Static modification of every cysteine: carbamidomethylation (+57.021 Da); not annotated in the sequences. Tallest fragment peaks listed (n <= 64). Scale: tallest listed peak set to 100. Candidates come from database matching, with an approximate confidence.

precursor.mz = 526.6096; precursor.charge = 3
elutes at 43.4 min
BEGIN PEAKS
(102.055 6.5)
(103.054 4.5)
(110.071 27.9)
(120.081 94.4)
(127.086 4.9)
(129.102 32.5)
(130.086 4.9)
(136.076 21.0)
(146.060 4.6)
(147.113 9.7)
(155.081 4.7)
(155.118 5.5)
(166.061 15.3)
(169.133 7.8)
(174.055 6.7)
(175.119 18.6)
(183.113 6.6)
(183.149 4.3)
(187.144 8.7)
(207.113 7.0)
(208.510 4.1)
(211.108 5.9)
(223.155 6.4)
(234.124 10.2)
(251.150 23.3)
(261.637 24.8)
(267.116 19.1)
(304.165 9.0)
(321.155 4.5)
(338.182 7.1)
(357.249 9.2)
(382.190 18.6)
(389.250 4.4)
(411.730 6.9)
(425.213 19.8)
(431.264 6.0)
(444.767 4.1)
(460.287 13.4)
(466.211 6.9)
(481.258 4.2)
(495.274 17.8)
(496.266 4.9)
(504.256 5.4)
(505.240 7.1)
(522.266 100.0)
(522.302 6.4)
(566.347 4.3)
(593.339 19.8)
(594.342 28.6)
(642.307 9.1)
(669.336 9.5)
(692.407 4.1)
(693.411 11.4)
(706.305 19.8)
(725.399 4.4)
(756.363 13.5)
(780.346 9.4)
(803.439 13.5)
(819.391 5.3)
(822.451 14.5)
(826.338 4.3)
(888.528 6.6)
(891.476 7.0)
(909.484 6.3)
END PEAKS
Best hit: LMHLVVESFPSYR
Assignment confidence: fairly high
Molecular formula: C73H112N18O19S
Calculated monoisotopic mass: 1576.8072 Da
Mass error: -0.1 ppm
Intensity explained: 61%
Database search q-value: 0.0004
From protein: Queuosine 5'-phosphate N-glycosylase/hydrolase (QNG1, Q5T6V5)
Position in protein: 181-193
Neutral mass: 1576.807 Da
Order not shown by the fragments: L1-H3
Matched peaks:
ion	m/z
y4	522.266
immonium F	120.081
b5	594.342
immonium H	110.071
y4^2	261.637
int HL	251.150
immonium Y	136.076
y3	425.213
b3	382.190
y1	175.119
b4	495.274
b7	822.451
y6	756.363
b6	693.411
y5	669.336
y2	338.182
y4-NH3	505.240
b8-H2O	891.476
b7^2	411.730
immonium E	102.055
int HL-CO	223.155
b8	909.484
y4-H2O	504.256
y2-NH3	321.155
a5	566.347
int MHLV	481.258

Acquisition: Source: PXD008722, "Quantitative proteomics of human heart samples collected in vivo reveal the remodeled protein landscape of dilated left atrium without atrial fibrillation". Organism of origin: Homo sapiens. Sample conditions: material: right atrium biopsy; clinical group: mitral valve regurgitation; fraction: 6. The proteins underwent trypsin digestion. Mass spectrometer: Q Exactive. Fragmentation method: HCD.